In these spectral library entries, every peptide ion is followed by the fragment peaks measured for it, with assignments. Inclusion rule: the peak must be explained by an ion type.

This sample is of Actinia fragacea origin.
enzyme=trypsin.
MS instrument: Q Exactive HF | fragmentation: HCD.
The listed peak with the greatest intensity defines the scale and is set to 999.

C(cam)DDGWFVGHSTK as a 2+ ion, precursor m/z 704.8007
110.0717, 375 = Imm-H;
120.0812, 912 = Imm-F;
129.1025, 999 = y1-H2O;
130.0864, 244 = y1-NH3;
133.0433, 756 = a1;
147.1130, 529 = y1;
159.0920, 320 = Imm-W;
248.1606, 148 = y2;
276.0643, 220 = b2;
335.1926, 251 = y3;
391.0921, 241 = b3;
448.1140, 115 = b4;
472.2479, 164 = y4;
529.2743, 449 = y5;
628.3399, 341 = y6;
775.4075, 528 = y7;
961.4835, 191 = y8;
1018.5068, 165 = y9;
1133.5336, 170 = y10
Confidence in the match: near certain, 99%

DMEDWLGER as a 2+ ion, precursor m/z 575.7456
102.0549, 135 = Imm-E;
104.0528, 191 = Imm-M;
112.0866, 54 = Imm-R-NH3;
158.0918, 55 = y1-NH3;
159.0911, 389 = Imm-W;
175.1183, 333 = y1;
219.0789, 999 = a2;
247.0736, 249 = b2;
344.1550, 112 = y3-NH3;
361.1812, 435 = y3;
376.1134, 70 = b3;
457.2376, 66 = y4-NH3;
474.2657, 366 = y4;
660.3433, 501 = y5;
775.3682, 490 = y6;
886.3928, 98 = y7-H2O;
904.4105, 547 = y7
Confidence in the match: near certain, 99%

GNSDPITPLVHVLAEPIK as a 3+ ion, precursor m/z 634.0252
110.0719, 210 = Imm-H;
129.1027, 217 = y1-H2O;
130.0865, 251 = y1-NH3;
144.0773, 102 = a2;
147.1131, 360 = y1;
155.0455, 426 = b2-NH3;
157.1338, 76 = internal LA-CO;
172.0721, 999 = b2;
174.0879, 137 = internal NS-CO;
183.1496, 899 = internal PI-CO;
185.0924, 137 = internal DP-CO;
185.1284, 74 = internal LA;
202.0829, 199 = internal NS;
211.1445, 697 = internal PI;
213.0875, 83 = internal DP;
215.1397, 156 = internal IT;
237.1354, 74 = internal VH;
241.0938, 236 = b3-H2O;
242.0773, 196 = b3-NH3;
259.1041, 219 = b3;
294.1821, 127 = internal PIT-H2O;
300.1194, 85 = internal SDP;
310.2139, 119 = internal PLV;
312.1924, 680 = internal PIT;
326.1737, 72 = internal DPI;
356.1209, 169 = b4-H2O;
357.1042, 147 = b4-NH3;
357.2498, 398 = y3;
374.1306, 156 = b4;
453.7741, 123 = y8++;
503.3080, 119 = y9++;
522.3300, 70 = internal PITPL;
546.3384, 91 = internal PLVHV;
557.3287, 119 = y5;
608.3770, 870 = y11++;
621.3972, 69 = internal PITPLV;
658.9003, 505 = y12++;
670.4142, 332 = y6;
754.9594, 203 = y14-H2O++;
763.9683, 348 = y14++;
764.4678, 420 = y14++ 13C;
769.4803, 251 = y7;
906.5401, 491 = y8;
1005.6070, 147 = y9;
1118.6902, 133 = y10;
1215.7440, 797 = y11;
1316.7865, 270 = y12
Confidence in the match: near certain, 99%

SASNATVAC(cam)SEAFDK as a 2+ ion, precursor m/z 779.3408
129.1015, 214 = y1-H2O;
131.0806, 136 = a2;
147.1121, 262 = y1;
159.0757, 364 = b2;
228.0953, 87 = b3-H2O;
244.1274, 91 = y2-H2O;
246.1071, 69 = b3;
262.1376, 194 = y2;
273.1164, 172 = internal ASN;
342.1389, 70 = b4-H2O;
409.2055, 130 = y3;
413.1749, 71 = b5-H2O;
414.1579, 74 = b5-NH3;
431.1837, 164 = b5;
480.2400, 159 = y4;
514.2189, 85 = b6-H2O;
515.2059, 70 = b6-NH3;
591.2650, 223 = y11-NH3++;
679.3010, 178 = y6-NH3;
696.3102, 237 = y6;
770.3405, 249 = precursor-H2O++;
856.3395, 245 = y7;
927.3829, 999 = y8;
1026.4495, 629 = y9;
1127.4996, 716 = y10;
1180.5219, 68 = y11-H2O;
1198.5214, 154 = y11;
1312.5686, 94 = y12;
1399.5870, 74 = y13
Confidence in the match: near certain, 99%

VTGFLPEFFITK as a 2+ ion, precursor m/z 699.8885
102.0556, 68 = Imm-E;
120.0812, 501 = Imm-F;
129.1026, 97 = y1-H2O;
130.0867, 50 = y1-NH3;
147.1129, 94 = y1;
173.1288, 371 = a2;
183.1131, 90 = b2-H2O;
201.1236, 352 = b2;
240.1345, 236 = b3-H2O;
248.1604, 65 = y2;
258.1452, 118 = b3;
288.1351, 35 = internal TGF-H2O;
306.1449, 414 = internal TGF;
318.1816, 46 = internal GFL;
358.2121, 32 = internal FLP;
361.2451, 93 = y3;
374.1708, 184 = internal PEF;
377.2184, 263 = a4;
405.2131, 102 = b4;
408.2277, 34 = internal FFI;
419.2291, 125 = internal TGFL;
441.2419, 108 = y7++;
490.3023, 60 = y4-H2O;
508.3141, 133 = y4;
521.2393, 259 = internal PEFF;
634.3234, 155 = internal PEFFI;
655.3810, 114 = y5;
735.3696, 43 = internal PEFFIT;
784.4210, 52 = y6;
863.4614, 41 = y7-H2O;
881.4758, 999 = y7;
994.5615, 177 = y8;
1141.6191, 35 = y9;
1198.6466, 227 = y10;
1299.6899, 51 = y11
Confidence in the match: near certain, 99%

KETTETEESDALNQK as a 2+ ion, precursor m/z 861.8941
101.0706, 80 = Imm-Q;
101.1072, 89 = a1;
129.1016, 999 = y1-H2O;
130.0856, 169 = y1-NH3;
147.1121, 221 = y1;
175.1068, 60 = internal TT-CO;
185.0910, 167 = internal TT-H2O;
185.1272, 57 = internal AL;
203.1015, 103 = internal TT;
213.0864, 52 = internal ET-H2O;
228.1331, 64 = internal LN;
231.0972, 51 = internal ET;
240.1328, 578 = b2-H2O;
241.1180, 58 = b2-NH3;
243.1077, 112 = internal NQ;
257.1588, 177 = y2-H2O;
258.1432, 534 = b2;
275.1697, 274 = y2;
341.1802, 87 = b3-H2O;
342.1643, 62 = b3-NH3;
359.1895, 258 = b3;
372.1847, 273 = y3-NH3;
389.2119, 567 = y3;
442.2280, 75 = b4-H2O;
460.2384, 75 = b4;
485.2697, 68 = y4-NH3;
502.2955, 225 = y4;
571.2689, 116 = b5-H2O;
573.3320, 474 = y5;
575.7371, 72 = b10++;
589.2771, 228 = b5;
672.3167, 53 = b6-H2O;
688.3571, 101 = y6;
690.3259, 135 = b6;
775.3912, 290 = y7;
788.8451, 79 = b14++;
801.3585, 70 = b7-H2O;
819.3690, 147 = b7;
852.8945, 426 = precursor-H2O++;
853.3893, 551 = precursor-NH3++;
904.4307, 252 = y8;
930.3979, 59 = b8-H2O;
948.4130, 180 = b8;
1017.4327, 54 = b9-H2O;
1033.4719, 318 = y9;
1035.4414, 76 = b9;
1117.4865, 50 = y10-NH3;
1132.4556, 56 = b10-H2O;
1134.5199, 508 = y10;
1150.4662, 393 = b10;
1193.5166, 57 = a11;
1203.4933, 83 = b11-H2O;
1221.5054, 348 = b11;
1263.5635, 281 = y11;
1316.5833, 90 = b12-H2O;
1334.5903, 410 = b12;
1364.6140, 287 = y12;
1430.6195, 72 = b13-H2O;
1448.6265, 293 = b13;
1465.6569, 483 = y13;
1576.6808, 186 = b14;
1594.7019, 260 = y14
Confidence in the match: very likely, 90%